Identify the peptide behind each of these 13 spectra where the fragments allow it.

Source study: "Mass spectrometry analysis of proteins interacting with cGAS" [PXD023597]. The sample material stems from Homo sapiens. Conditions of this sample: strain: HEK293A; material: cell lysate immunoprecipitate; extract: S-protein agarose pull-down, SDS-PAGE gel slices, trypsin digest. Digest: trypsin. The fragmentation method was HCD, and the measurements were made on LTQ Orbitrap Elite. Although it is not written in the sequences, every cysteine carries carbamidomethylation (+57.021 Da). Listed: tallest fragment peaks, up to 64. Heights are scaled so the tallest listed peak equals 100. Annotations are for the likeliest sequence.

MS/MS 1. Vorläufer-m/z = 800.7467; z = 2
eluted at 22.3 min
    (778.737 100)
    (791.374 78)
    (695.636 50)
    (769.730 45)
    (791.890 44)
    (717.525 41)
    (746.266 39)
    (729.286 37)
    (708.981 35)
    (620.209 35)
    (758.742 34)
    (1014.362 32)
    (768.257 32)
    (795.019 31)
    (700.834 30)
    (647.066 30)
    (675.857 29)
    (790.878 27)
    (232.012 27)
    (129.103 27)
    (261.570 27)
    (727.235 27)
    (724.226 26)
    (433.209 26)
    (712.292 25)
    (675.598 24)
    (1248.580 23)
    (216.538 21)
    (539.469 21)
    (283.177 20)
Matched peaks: no assignments
First choice: not identified

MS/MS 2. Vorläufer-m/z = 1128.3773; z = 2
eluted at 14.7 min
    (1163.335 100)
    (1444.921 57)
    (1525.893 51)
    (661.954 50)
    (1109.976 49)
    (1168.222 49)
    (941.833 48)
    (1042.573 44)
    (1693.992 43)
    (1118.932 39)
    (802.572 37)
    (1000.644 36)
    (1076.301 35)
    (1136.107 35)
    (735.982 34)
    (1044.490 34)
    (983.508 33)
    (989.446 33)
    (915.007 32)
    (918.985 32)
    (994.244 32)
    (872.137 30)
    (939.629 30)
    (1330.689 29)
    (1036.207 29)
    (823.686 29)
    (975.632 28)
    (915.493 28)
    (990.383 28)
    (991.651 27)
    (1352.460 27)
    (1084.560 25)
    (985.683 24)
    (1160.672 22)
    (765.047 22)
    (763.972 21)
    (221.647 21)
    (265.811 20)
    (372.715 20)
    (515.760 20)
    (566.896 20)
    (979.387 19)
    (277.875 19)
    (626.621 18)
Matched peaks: no assignments
First choice: no reliable match

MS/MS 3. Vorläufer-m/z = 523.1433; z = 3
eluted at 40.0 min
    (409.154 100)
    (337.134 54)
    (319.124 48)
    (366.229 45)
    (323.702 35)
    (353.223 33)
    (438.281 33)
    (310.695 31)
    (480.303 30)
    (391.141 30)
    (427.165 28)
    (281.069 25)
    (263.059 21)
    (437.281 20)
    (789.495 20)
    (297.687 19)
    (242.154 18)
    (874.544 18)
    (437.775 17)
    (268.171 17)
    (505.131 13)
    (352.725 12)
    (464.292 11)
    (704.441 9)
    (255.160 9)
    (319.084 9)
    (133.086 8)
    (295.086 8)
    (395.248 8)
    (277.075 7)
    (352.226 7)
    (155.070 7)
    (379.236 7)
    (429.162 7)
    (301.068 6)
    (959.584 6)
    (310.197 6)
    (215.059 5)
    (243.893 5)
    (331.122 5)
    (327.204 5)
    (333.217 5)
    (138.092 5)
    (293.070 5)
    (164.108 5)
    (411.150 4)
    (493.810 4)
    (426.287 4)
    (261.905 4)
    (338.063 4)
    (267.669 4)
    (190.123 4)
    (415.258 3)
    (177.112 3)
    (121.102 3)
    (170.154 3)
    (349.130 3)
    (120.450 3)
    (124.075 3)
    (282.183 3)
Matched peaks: no assignments
First choice: unassigned

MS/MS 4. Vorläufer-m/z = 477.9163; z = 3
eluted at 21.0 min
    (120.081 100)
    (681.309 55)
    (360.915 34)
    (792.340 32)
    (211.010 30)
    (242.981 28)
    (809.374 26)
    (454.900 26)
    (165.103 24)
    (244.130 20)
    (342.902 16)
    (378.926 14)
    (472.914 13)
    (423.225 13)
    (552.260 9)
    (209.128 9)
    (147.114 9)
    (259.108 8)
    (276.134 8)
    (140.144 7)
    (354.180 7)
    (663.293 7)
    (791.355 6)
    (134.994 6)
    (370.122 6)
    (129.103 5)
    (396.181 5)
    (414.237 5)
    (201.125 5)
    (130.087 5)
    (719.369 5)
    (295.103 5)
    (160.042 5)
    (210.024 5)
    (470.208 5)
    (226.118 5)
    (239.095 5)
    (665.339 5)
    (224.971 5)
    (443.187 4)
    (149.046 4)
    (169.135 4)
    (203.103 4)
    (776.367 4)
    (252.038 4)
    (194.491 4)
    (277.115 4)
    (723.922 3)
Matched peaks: no assignments
First choice: unidentified

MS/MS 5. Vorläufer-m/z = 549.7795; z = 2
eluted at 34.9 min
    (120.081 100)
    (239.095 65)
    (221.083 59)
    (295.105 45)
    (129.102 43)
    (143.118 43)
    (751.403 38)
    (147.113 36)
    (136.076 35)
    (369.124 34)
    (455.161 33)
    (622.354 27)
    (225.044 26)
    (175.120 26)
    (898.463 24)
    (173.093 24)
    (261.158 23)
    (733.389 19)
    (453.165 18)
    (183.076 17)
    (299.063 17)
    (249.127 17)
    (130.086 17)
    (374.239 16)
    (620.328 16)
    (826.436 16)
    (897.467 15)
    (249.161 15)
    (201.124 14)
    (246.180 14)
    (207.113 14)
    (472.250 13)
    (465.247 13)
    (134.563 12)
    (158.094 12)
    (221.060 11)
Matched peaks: immonium F (120.081), y1-H2O+ (129.102), y6+ (751.403), y1+ (147.113), y5+ (622.354), y7+ (898.463), a2+ (173.093), y2+ (261.158), y6-H2O+ (733.389), b2-H2O+ (183.076), y1-NH3+ (130.086), y3+ (374.239)
First choice: EAFETFINK
Confidence in the match: 0.95
Modifications: none | Precursor error: +4.7 ppm | Share of listed intensity explained: 40%

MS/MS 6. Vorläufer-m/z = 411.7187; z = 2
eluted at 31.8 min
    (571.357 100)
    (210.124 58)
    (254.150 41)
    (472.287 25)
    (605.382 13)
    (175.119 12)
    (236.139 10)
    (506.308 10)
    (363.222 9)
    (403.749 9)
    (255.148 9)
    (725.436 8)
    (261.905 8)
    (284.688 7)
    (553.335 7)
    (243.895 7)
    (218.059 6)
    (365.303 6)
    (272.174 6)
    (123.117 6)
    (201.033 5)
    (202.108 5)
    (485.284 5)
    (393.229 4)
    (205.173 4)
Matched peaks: y5+ (605.382), y1+ (175.119), y4+ (506.308), b2+ (218.059), y3+ (393.229)
First choice: GCVLAFR
Confidence in the match: 0.80
Not ruled out: anything else, probability 0.20

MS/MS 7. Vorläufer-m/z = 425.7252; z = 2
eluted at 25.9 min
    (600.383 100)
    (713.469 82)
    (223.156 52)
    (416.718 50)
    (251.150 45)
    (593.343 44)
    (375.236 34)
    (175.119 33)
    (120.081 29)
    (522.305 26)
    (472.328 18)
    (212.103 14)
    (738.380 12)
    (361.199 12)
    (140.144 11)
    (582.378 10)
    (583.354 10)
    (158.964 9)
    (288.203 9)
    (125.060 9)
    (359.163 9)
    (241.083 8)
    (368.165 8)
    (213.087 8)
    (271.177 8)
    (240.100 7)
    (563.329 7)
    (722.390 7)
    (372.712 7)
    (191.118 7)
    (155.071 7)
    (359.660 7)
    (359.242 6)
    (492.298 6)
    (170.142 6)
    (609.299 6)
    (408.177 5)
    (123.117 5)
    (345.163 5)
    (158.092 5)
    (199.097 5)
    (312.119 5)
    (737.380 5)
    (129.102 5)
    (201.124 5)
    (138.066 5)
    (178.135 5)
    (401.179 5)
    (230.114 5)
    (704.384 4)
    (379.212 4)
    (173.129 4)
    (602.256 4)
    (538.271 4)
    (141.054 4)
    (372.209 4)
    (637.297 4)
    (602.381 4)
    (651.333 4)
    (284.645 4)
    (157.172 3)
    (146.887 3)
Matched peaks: precursor-H2O++ (416.718), y5+ (593.343), y3+ (375.236), y1+ (175.119), immonium F (120.081), y4+ (522.305), y2+ (288.203), b2-NH3+ (241.083), y2-NH3+ (271.177), b2-H2O+ (240.100), y6+ (722.390), y1-NH3+ (158.092), b3-NH3+ (312.119), a2+ (230.114)
First choice: QEAFSIR
Confidence in the match: 0.98
Modifications: none | Precursor error: +1.6 ppm | Share of listed intensity explained: 32%

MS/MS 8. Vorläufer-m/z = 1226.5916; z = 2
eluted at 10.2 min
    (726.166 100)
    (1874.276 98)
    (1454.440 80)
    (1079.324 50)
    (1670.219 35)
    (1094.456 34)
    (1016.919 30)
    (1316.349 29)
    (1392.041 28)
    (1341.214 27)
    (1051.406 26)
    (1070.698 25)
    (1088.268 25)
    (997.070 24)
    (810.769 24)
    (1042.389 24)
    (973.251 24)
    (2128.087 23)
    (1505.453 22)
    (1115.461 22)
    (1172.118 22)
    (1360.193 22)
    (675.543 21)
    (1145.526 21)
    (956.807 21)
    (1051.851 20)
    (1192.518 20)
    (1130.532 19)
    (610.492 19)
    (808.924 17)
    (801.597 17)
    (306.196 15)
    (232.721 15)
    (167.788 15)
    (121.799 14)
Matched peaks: no assignments
First choice: unknown

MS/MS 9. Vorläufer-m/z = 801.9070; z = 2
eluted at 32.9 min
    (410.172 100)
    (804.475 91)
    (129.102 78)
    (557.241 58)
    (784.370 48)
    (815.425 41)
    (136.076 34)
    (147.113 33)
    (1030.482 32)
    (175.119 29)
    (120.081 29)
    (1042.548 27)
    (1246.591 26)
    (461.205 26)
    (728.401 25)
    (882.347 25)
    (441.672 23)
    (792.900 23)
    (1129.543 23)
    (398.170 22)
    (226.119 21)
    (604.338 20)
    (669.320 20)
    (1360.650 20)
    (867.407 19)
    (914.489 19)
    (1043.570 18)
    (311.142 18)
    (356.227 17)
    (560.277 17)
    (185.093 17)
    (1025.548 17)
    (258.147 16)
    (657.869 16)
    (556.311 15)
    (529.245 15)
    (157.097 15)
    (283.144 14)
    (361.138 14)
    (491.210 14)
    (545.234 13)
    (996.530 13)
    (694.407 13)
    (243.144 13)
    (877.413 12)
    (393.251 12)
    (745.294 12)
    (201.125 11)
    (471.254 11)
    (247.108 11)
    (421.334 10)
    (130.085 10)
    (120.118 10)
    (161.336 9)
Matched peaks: no assignments
First choice: unknown

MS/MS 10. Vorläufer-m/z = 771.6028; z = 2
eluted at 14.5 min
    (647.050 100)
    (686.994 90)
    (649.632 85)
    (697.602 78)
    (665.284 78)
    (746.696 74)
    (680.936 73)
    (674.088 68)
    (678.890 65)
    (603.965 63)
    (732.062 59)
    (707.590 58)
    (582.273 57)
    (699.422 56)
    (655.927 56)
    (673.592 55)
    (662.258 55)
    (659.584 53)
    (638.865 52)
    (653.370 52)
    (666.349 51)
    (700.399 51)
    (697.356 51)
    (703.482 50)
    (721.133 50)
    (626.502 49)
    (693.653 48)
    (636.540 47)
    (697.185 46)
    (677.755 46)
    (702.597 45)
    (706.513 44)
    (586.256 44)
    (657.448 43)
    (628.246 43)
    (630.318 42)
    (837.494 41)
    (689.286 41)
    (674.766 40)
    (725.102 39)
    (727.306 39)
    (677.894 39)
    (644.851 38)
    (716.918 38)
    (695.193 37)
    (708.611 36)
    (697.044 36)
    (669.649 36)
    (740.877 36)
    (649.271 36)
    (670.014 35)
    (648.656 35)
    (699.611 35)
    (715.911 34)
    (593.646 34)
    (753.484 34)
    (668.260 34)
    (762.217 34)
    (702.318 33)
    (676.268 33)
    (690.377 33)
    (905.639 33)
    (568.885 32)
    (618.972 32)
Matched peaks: no assignments
First choice: not identified

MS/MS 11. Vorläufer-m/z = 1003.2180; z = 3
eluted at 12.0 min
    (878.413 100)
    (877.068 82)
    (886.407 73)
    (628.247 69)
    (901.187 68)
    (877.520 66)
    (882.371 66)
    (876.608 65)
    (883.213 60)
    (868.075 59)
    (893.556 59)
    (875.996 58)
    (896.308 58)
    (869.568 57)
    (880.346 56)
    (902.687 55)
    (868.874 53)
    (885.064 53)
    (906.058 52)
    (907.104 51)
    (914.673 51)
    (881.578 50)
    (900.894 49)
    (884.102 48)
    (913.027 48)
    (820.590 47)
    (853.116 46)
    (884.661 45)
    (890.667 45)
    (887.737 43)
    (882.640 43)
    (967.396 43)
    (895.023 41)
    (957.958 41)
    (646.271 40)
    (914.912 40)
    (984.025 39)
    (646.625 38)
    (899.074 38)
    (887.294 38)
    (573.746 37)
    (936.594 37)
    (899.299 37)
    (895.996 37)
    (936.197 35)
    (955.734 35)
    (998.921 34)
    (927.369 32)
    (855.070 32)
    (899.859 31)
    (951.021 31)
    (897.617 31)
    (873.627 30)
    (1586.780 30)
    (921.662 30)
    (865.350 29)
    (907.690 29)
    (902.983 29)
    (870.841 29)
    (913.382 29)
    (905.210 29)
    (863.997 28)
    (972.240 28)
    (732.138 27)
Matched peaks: no assignments
First choice: not identified

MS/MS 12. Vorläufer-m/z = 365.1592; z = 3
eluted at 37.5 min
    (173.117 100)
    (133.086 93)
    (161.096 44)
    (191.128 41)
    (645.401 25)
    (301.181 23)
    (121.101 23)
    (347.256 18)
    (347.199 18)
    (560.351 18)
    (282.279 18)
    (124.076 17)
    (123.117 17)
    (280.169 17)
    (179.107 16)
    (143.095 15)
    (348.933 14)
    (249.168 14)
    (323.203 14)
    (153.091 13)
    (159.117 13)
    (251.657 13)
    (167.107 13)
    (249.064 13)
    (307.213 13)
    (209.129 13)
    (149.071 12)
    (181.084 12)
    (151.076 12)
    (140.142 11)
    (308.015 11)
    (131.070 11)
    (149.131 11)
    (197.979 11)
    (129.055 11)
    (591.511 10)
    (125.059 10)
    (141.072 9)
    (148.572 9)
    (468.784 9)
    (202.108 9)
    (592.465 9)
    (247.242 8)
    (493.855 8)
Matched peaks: no assignments
First choice: no confident match

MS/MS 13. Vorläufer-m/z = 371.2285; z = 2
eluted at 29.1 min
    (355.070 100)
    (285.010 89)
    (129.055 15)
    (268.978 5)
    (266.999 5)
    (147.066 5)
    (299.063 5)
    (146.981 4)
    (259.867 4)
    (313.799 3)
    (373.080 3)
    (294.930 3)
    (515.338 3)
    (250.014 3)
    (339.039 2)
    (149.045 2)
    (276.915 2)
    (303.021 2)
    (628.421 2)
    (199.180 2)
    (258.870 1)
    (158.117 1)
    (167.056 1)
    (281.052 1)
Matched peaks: no assignments
First choice: unknown